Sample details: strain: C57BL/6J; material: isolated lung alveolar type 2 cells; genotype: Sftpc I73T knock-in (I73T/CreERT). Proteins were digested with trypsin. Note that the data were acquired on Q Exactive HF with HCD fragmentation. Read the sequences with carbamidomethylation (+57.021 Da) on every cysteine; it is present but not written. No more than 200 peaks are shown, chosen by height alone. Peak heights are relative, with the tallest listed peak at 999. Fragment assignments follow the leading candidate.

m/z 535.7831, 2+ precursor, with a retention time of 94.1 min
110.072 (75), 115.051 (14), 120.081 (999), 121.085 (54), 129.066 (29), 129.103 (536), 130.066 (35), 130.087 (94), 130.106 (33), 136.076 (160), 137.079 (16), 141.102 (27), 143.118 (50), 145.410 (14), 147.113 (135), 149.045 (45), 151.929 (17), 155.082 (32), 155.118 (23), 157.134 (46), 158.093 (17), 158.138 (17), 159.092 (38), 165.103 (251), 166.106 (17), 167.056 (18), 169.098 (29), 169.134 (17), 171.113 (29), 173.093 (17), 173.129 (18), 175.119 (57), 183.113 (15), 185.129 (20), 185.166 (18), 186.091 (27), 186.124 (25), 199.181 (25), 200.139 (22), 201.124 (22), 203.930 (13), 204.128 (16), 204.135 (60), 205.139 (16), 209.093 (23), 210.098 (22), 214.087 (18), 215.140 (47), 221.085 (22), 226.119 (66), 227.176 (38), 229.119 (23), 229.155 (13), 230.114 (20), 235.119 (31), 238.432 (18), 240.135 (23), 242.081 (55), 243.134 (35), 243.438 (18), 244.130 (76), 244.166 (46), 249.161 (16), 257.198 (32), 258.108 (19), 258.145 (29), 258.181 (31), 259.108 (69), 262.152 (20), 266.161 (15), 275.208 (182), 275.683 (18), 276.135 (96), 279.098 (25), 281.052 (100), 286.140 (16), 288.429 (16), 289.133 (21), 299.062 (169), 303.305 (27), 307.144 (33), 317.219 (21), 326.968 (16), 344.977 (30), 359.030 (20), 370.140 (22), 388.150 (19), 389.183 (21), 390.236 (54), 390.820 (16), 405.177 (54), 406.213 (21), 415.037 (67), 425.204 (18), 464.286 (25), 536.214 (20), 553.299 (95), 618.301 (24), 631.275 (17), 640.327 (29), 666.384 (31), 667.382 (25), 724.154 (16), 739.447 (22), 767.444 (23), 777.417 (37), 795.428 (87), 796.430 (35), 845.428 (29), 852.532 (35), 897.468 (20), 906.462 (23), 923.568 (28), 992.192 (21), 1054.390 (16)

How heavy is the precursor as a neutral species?
Using (m/z − 1.00728) × 2, the mass is 1069.552 Da.

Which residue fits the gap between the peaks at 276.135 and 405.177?
The gap equals 129.042 and corresponds to glutamate (E), which has a residue mass of 129.043.

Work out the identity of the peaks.
y(1): 147.113
y(2): 275.208
y(3): 390.236
y(4): 553.299
y(5): 666.384
y(6): 795.428
b(2): 276.135
b(3): 405.177
y(1)-H2O: 129.103
y(1)-NH3: 130.087
y(2)-H2O: 257.198
y(2)-NH3: 258.181
y(6)-H2O: 777.417
y(7)-NH3: 906.462
b(2)-NH3: 259.108
b(3)-NH3: 388.150
imm(F): 120.081
imm(Y): 136.076
imm(F) 13C: 121.085
y(1)-H2O 13C: 130.106
imm(Y) 13C: 137.079
y(5) 13C: 667.382
y(6) 13C: 796.430

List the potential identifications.
FQEIYDKK
Est. probability: 0.99

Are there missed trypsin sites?
The count is 1, after K7.